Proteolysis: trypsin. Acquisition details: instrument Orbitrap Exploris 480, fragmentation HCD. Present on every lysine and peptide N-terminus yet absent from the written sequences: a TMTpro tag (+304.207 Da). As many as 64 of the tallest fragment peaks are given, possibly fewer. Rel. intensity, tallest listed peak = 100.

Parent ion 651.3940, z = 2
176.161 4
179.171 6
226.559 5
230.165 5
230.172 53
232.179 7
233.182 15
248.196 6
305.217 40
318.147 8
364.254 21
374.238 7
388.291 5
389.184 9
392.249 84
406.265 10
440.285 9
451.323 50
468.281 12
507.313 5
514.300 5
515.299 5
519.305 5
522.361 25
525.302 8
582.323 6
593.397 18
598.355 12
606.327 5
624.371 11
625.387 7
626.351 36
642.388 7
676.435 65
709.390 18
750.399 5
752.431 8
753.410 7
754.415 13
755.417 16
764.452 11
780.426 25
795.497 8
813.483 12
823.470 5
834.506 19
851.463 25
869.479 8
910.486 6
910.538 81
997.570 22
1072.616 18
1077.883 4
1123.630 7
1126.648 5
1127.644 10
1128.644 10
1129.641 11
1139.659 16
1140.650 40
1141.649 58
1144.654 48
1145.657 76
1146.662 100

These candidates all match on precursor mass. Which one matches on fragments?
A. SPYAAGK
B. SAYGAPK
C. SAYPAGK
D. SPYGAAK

Best fit: D
Ion matches (b and y): 5 for A, 7 for B, 6 for C and 9 for D.

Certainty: very strong
Peak identities:
392.25	b1
910.54	y6
451.32	y1
305.22	intact tag
780.43	b5
522.36	y2
851.46	b6
364.25	a1
593.40	y3
709.39	b4
813.48	y5
624.37	a3
389.18	int PYGA
752.43	a5
318.15	int PYG
642.39	prec-H2O^2
823.47	a6